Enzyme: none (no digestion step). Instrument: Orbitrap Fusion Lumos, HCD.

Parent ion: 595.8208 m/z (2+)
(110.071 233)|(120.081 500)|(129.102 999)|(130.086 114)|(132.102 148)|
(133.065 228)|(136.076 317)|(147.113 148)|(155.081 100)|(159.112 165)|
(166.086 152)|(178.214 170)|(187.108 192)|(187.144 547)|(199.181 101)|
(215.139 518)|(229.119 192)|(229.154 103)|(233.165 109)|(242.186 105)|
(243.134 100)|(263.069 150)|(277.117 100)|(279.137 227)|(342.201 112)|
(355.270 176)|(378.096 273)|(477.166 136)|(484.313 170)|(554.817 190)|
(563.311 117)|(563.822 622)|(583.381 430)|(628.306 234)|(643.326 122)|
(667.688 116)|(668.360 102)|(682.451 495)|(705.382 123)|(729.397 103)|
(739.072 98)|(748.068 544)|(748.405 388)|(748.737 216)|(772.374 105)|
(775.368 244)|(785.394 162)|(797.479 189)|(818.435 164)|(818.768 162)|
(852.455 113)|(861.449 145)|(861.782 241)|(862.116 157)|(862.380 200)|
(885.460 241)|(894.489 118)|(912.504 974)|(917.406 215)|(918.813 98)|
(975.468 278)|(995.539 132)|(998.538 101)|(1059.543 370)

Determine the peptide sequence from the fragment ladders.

Precursor (2+) at m/z 595.8208: neutral mass 1189.627 Da.

For the b series, read from the N-terminus and start from a proton (1.007):
b2 242.186: +241.179 = possibly K + L/I
b3 355.270: +113.084 = L/I
b4 484.313: +129.043 = E
b5 583.381: +99.068 = V
b6 682.451: +99.070 = V
b7 797.479: +115.028 = D
b8 912.504: +115.025 = D
b9 1059.543: +147.039 = M(+15.99)
How far from the last b ion to MH+ minus water? 113.08 = L/I

Together the steps give [gap 241.179]LEVVDDM[Oxidation]L, with each open stretch written as its mass. I and L are not distinguished.

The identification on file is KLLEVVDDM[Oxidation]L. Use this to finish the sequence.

KL accounts for the 241.179 gap (calc. 241.179).
Whole peptide: calculated 1189.626 Da, measured 1189.627.

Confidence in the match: 99%
Peaks accounted for: 132.102 [y1], 215.139 [y2-CH4SO], 242.186 [b2], 279.137 [y2], 342.201 [internal LEV], 355.270 [b3], 378.096 [internal DDM[Oxidation]], 477.166 [internal VDDM[Oxidation]], 484.313 [b4], 563.822 [precursor-CH4SO^2], 583.381 [b5], 643.326 [y6-CH4SO], 682.451 [b6], 772.374 [y7-CH4SO], 797.479 [b7], 885.460 [y8-CH4SO], 894.489 [b8-H2O], 912.504 [b8], 995.539 [b9-CH4SO], 998.538 [y9-CH4SO], 1059.543 [b9]